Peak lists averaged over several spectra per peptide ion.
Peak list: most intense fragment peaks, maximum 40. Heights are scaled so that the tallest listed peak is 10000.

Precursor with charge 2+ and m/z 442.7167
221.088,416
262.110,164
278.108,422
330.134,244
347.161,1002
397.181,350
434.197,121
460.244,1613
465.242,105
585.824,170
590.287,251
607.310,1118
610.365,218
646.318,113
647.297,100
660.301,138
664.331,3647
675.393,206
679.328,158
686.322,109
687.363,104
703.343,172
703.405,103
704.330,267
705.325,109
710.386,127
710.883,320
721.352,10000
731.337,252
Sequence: YGGFLGDR - almost certain
Monoisotopic mass: 883.4188 Da
Share of listed intensity explained: 89%
Order not fixed by the main ion series: G6-R8
Annotation:
y3	347.161
y4	460.244
y5	607.310
y6	664.331
y7	721.352
b2	221.088
b3	278.108
y3-NH3	330.134
y5-NH3	590.287
y6-H2O	646.318
y7-H2O	703.343
y7-NH3	704.330
precursor-NH3(2+)	434.197
int(GGF)	262.110
y7-NH3 iso1	705.325

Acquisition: Origin (species): Zea mays. Tandem mass spectra were obtained by CID.